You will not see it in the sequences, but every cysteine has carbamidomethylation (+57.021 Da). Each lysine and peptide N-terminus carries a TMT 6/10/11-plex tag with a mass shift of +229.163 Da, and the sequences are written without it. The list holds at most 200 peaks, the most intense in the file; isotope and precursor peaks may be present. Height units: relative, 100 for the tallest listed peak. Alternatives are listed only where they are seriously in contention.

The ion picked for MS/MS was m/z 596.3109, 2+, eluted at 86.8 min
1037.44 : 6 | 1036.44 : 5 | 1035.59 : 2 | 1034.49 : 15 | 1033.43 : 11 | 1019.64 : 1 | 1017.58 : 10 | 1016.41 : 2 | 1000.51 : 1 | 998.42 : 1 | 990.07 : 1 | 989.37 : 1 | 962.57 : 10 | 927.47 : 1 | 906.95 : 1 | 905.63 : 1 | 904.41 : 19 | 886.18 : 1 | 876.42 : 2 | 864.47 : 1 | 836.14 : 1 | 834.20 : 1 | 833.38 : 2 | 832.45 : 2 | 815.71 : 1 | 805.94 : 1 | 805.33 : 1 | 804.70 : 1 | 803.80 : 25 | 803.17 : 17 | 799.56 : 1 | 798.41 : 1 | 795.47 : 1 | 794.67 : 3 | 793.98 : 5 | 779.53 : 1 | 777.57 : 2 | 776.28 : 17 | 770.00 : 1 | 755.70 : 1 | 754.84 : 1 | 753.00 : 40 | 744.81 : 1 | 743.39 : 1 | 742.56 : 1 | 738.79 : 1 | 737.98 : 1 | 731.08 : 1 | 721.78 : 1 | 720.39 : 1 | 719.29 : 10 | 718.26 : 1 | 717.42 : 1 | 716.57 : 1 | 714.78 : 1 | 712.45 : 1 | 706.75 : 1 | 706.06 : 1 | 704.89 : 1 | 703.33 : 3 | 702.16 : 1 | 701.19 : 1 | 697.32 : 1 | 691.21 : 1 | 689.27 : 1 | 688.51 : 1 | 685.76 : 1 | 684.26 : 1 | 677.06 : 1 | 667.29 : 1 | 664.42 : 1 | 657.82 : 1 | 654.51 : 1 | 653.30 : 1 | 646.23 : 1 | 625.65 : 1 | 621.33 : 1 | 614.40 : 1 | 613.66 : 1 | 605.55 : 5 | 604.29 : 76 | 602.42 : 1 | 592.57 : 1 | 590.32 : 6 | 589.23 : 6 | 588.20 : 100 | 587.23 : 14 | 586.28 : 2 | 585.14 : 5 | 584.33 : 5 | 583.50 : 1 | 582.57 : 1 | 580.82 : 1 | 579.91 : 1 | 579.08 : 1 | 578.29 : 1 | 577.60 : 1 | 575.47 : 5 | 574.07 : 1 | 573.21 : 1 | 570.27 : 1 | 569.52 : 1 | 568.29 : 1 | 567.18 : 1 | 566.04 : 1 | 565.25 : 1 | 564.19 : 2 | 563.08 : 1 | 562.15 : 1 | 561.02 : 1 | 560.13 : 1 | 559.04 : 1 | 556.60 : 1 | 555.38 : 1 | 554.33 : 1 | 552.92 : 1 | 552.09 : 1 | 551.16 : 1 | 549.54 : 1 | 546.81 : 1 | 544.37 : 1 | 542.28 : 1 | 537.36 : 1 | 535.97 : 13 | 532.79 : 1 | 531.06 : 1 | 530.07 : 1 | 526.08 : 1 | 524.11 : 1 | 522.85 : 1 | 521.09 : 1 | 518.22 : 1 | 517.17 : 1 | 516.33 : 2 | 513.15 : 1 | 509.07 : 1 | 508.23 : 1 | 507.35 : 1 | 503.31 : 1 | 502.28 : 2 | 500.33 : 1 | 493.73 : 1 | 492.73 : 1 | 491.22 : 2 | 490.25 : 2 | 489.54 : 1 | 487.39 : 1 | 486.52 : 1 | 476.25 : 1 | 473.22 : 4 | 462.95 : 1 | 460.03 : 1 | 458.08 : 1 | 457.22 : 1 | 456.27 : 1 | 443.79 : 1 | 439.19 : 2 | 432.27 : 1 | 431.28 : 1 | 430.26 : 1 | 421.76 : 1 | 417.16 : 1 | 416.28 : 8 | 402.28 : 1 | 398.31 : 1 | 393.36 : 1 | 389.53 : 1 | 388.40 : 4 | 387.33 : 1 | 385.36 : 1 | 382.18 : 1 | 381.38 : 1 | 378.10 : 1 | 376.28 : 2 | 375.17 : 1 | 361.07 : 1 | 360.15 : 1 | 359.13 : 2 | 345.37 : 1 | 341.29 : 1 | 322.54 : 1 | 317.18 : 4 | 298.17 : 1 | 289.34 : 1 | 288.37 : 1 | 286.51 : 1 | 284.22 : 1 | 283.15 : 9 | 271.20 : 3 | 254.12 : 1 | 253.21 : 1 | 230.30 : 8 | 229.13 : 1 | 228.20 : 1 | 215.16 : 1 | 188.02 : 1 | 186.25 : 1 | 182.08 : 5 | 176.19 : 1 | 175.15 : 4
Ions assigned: y1 +R (175.15); y5 (604.29); b3 +WGD (588.20); b6 +MGQ (904.41); b7 +I (1017.58); y2-NH3 (271.20); a6 (876.42); y3 or b1 (416.28); y6 or b4 (719.29); b5 or y7 (776.28); b3 13C (589.23)
Candidate: WGDMGQIR
Confidence: 98%
Elemental formula: C49[13C]4H83N14[15N]O14S | Calculated monoisotopic mass: 1190.6069 Da | Explained intensity: 42% | Measured neutral mass: 1190.607 Da | Order not shown by the fragments: W1-D3, M4-Q6

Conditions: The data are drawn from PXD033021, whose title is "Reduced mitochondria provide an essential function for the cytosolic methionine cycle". Source species: Paratrimastix pyriformis. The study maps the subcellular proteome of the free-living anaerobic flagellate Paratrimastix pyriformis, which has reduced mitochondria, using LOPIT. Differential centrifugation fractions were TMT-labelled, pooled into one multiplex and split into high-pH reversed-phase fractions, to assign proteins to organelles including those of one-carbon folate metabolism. Conditions of this sample: material: cells; tmt channels: differential centrifugation subcellular fractions (LOPIT). The digestion used trypsin. The instrument was Orbitrap Fusion, and the fragmentation method was CID. Expect fragment mass errors of up to 0.5 m/z.